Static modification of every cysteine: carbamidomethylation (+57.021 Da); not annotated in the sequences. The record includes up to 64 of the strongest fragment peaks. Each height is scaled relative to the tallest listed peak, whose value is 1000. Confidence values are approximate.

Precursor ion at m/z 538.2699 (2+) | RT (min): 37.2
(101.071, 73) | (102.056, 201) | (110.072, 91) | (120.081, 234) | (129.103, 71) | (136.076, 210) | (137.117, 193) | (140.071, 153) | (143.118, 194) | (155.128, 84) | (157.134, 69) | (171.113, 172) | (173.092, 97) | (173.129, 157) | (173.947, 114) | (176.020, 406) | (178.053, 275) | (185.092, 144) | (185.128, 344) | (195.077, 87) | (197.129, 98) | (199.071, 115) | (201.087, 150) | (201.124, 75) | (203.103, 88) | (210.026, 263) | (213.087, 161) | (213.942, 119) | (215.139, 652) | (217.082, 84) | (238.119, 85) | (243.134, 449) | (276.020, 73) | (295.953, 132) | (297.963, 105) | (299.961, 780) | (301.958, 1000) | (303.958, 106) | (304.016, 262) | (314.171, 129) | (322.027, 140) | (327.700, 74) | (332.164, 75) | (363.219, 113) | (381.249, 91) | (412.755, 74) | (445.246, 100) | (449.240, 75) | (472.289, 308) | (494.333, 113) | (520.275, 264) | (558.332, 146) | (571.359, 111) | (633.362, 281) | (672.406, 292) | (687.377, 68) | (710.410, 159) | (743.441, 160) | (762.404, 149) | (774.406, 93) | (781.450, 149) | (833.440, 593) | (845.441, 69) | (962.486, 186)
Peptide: ETASELLM[+15.9949]R[+10.0083], highly likely, 90%
Modifications: oxidation on M8 and a heavy SILAC label on R9
Elemental formula: C37[13C]6H76N8[15N]4O17S
Theoretical neutral mass: 1074.5255 Da
Precursor error: -0.2 ppm
Cleavages seen: 7 of 8
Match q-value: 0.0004
From protein: Spectrin beta chain, non-erythrocytic 1 (SPTBN1, Q01082)
Observed mass: 1074.525 Da
Interpreted peaks: y1 at 185.128 | y2 at 332.164 | y3 at 445.246 | y4 at 558.332 | y5 at 687.377 | y6 at 774.406 | y7 at 845.441 | y3-CH4SO at 381.249 | y4-CH4SO at 494.333 | y6-CH4SO at 710.410 | y7-CH4SO at 781.450 | b2-H2O at 213.087 | a1 at 102.056 | a2 at 203.103

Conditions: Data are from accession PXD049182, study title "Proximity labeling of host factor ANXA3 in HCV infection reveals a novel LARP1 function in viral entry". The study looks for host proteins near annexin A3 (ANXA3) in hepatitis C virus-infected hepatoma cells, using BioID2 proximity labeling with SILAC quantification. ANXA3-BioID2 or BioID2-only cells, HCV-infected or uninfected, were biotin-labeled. Sample conditions: organism: Homo sapiens; hepatitis C virus; strain: Huh7.5; material: cell lysate streptavidin pull-down; extract: biotinylated proteins, streptavidin enrichment, in-gel trypsin digest. Peptides were produced with trypsin as the protease. The measurements used Q Exactive as the mass spectrometer and HCD for fragmentation.